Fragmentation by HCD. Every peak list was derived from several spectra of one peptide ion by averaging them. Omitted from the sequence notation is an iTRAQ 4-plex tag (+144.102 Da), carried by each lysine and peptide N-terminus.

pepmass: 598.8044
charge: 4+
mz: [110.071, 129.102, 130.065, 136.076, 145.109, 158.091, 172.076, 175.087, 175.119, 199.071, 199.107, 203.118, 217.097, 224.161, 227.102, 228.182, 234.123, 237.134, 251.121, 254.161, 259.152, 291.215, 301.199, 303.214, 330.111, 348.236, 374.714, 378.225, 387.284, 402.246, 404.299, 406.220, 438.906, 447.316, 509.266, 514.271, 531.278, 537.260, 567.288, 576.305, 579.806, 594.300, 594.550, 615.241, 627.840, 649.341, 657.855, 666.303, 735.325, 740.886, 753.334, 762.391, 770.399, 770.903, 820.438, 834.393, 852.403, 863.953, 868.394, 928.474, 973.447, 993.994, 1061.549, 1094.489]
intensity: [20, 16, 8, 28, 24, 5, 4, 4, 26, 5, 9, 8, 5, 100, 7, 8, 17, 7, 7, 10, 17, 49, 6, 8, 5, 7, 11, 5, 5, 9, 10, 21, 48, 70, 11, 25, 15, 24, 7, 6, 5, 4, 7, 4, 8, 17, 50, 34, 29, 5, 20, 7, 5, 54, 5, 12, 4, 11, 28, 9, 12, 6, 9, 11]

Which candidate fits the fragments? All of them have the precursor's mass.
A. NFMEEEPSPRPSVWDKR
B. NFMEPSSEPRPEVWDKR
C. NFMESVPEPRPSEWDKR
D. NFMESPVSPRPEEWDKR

The answer is NFMESVPEPRPSEWDKR, option C. Matched b and y ions stand at 13 for A, 13 for B, 22 for C and 15 for D.

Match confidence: 99%
What each peak is: {"y1+": 175.119, "y2+": 447.316, "y2++": 224.161, "y4++": 374.714, "y7+": 1061.549, "y7++": 531.278, "y9++": 657.855, "y9+++": 438.906, "y11++": 770.903, "y11+++": 514.271, "y12++": 820.438, "y13++": 863.953, "y13+++": 576.305, "y14++": 928.474, "y15++": 993.994, "b1+": 259.152, "b2+": 406.220, "b3+": 537.260, "b4+": 666.303, "b5+": 753.334, "b6+": 852.403, "b15++": 973.447, "y1-NH3+": 158.091, "y9-NH3++": 649.341, "y11-NH3++": 762.391, "b5-H2O+": 735.325, "b6-H2O+": 834.393, "a2+": 378.225, "a3+": 509.266, "precursor-H2O++++": 594.300, "precursor-NH3++++": 594.550, "PE-CO internal": 199.107, "PE internal": 227.102, "PR internal": 254.161, "PRPSE internal": 567.288, "PSEWD internal": 615.241, "tag ion": 145.109}